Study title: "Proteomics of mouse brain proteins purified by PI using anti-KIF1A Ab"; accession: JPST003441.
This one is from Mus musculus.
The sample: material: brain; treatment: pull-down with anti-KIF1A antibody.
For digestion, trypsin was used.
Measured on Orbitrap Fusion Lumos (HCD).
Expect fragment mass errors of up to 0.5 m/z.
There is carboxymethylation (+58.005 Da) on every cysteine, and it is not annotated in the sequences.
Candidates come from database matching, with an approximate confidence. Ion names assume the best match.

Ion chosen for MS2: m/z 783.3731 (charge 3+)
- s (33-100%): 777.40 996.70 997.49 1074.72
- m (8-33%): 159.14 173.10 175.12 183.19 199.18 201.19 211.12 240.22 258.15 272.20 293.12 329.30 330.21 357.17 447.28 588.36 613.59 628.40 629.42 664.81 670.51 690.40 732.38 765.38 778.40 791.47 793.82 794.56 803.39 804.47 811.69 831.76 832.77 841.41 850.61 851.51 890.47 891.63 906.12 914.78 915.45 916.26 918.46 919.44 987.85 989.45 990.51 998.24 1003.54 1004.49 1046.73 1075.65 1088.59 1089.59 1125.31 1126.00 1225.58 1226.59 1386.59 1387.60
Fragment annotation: 173.10: a2+, 175.12: y1+, 183.19: b2-H2O+, 201.19: b2+, 240.22: b3-H2O+, 258.15: b3+, 357.17: b4+, 588.36: y5+, 613.59: y12++, 664.81: y18+++, 732.38: y7+, 777.40: precursor-H2O+++, 793.82: y15++, 803.39: y8+, 804.47: y8+ isotope, 850.61: y16++, 906.12: y17-H2O++, 918.46: y9+, 919.44: y9+ isotope, 989.45: y10+, 990.51: y10+ isotope, 996.70: y18++, 1074.72: y20++, 1088.59: y11+, 1089.59: y11+ isotope, 1125.31: y21++, 1225.58: y12+, 1226.59: y12+ isotope, 1386.59: y13+, 1387.60: y13+ isotope
Candidate: VTGVYELSLCHVADAGSPGMQR
Confidence: 99%
Could also be: -
Modifications: only the fixed ones
Chemical formula: C99H158N28O34S2
Share of listed intensity explained: 56%
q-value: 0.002
Source protein: Kinesin-like protein KIF1A (Kif1a, P33173)
Location: 1326-1347
Order taken from the database: Y5-E6, S8-L9, G16-S17, P18-Q21